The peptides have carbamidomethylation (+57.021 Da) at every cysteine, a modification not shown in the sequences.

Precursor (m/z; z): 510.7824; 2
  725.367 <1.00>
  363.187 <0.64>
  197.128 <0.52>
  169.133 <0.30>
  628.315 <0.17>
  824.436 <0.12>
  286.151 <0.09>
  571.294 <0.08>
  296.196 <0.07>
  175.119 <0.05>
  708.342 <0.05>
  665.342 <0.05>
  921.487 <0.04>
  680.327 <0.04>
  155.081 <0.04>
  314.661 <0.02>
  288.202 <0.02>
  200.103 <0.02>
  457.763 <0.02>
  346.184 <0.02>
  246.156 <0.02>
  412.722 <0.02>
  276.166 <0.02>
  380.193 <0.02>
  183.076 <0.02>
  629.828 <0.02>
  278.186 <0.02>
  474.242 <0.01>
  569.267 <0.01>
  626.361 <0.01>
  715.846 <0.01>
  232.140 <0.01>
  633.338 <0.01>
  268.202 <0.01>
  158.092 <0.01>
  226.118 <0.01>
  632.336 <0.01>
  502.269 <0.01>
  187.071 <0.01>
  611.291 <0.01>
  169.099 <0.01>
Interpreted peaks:
y1 175.119
y2 232.140
y3 346.184
y4 474.242
y5 571.294
y5^2 286.151
y6 628.315
y6^2 314.661
y7 725.367
y7^2 363.187
y8 824.436
y8^2 412.722
y9 921.487
b2 197.128
b3 296.196
y1-NH3 158.092
y6-NH3 611.291
y7-NH3 708.342
b3-H2O 278.186
a2 169.133
a3 268.202
prec-NH3^2 502.269
internal PG 155.081
internal PQ 226.118
internal PGPQ 380.193
Peptide: VPVPGPQNGR - 99%
Molecular formula: C44H73N15O13
Error: -1.0 ppm
Backbone bonds with an ion: 9 of 9
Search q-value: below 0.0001
Protein match: NADH:ubiquinone oxidoreductase 41 kD complex I subunit (nuoE, Q5LPR9)
Organism: Ruegeria pomeroyi
Order taken from the database: none

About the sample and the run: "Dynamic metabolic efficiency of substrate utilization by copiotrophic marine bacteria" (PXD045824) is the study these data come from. Organisms in this study: Alteromonas macleodii and Ruegeria pomeroyi DSS-3. The sample: strain: DSS-3; material: cells; medium: acetate. Digestion of the proteins employed trypsin. Acquisition was done on Orbitrap Fusion.